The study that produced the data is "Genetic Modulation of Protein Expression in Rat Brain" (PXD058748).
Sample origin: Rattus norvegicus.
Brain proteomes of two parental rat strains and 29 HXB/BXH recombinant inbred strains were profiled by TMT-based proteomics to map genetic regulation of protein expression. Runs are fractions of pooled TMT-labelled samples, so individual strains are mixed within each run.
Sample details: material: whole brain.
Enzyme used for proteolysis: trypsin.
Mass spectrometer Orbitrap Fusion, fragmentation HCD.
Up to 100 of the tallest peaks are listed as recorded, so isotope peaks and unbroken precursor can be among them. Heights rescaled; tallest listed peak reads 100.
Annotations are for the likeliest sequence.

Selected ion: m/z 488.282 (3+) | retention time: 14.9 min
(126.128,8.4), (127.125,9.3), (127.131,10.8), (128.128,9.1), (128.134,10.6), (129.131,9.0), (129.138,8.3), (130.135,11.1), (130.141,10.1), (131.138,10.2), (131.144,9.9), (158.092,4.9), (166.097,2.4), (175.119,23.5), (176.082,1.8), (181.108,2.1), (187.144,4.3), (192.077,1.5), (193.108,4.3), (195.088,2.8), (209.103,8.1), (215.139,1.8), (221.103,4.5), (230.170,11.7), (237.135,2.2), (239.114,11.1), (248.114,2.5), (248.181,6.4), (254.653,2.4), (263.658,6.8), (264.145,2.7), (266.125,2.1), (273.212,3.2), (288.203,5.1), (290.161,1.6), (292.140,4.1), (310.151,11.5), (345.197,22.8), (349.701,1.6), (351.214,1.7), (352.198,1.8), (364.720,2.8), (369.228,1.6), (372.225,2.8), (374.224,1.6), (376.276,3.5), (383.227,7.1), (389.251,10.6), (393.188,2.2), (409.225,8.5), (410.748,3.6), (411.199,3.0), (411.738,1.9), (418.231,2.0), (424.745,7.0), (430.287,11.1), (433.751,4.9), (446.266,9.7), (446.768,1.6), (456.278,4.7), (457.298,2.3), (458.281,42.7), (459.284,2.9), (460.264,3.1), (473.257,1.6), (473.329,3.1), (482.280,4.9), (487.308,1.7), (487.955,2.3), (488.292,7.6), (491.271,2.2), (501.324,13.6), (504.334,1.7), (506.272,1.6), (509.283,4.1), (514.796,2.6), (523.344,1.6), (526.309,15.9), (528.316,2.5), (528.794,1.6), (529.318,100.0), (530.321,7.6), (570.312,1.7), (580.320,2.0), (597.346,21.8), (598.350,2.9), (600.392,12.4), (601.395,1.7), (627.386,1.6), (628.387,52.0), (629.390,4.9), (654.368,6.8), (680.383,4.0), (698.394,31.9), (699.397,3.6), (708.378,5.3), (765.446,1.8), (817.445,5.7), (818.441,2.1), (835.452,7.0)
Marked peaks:
| m/z | ion |
|---|---|
| 126.128 | reporter |
| 127.125 | reporter |
| 127.131 | reporter |
| 128.128 | reporter |
| 128.134 | reporter |
| 129.131 | reporter |
| 129.138 | reporter |
| 130.135 | reporter |
| 130.141 | reporter |
| 131.138 | reporter |
| 131.144 | reporter |
| 158.092 | y1-NH3 |
| 175.119 | y1 |
| 181.108 | int(AH-CO) |
| 187.144 | int(TL-CO) |
| 209.103 | int(AH) |
| 215.139 | int(TL) |
| 221.103 | int(HT-H2O) |
| 230.170 | whole tag |
| 237.135 | int(VH) |
| 239.114 | int(HT) |
| 254.653 | y4-H2O^2+ |
| 263.658 | y4^2+ |
| 288.203 | y2 |
| 292.140 | int(HTA-H2O) |
| 310.151 | int(HTA) |
| 345.197 | b1 |
| 349.701 | y6^2+ |
| 352.198 | int(HTL) |
| 372.225 | y3-NH3 |
| 374.224 | b5-H2O^2+ |
| 383.227 | b5^2+ |
| 389.251 | y3 |
| 409.225 | y7-H2O^2+ |
| 411.199 | int(TAHT) |
| 418.231 | y7^2+ |
| 424.745 | b6-H2O^2+ |
| 430.287 | a2 |
| 433.751 | b6^2+ |
| 458.281 | b2 |
| 459.284 | b2 M+1 |
| 460.264 | b7-H2O^2+ |
| 482.280 | p-H2O^3+ |
| 501.324 | a3 |
| 509.283 | y4-NH3 |
| 526.309 | y4 |
| 528.794 | b8-H2O^2+ |
| 529.318 | b3 |
| 530.321 | b3 M+1 |
| 580.320 | y5-NH3 |
| 597.346 | y5 |
| 598.350 | y5 M+1 |
| 600.392 | a4 |
| 601.395 | a4 M+1 |
| 628.387 | b4 |
| 629.390 | b4 M+1 |
| 680.383 | y6-H2O |
| 698.394 | y6 |
| 699.397 | y6 M+1 |
| 765.446 | b5 |
| 817.445 | y7-H2O |
| 818.441 | y7-H2O M+1 |
| 835.452 | y7 |
Best hit: [TMT6plex]-DLAVHTAHTLR
Chance of being right: 99%
Modified residues: a TMT 6/10/11-plex tag on the N-terminus | Elemental formula: C61[13C]4H108N19[15N]O18 | Share of listed intensity explained: 85% | Backbone bonds with an ion: 10 of 10 | Protein: Alanyl-tRNA editing protein Aarsd1 (Aarsd1, Q5XI97) | Taxon: Rattus norvegicus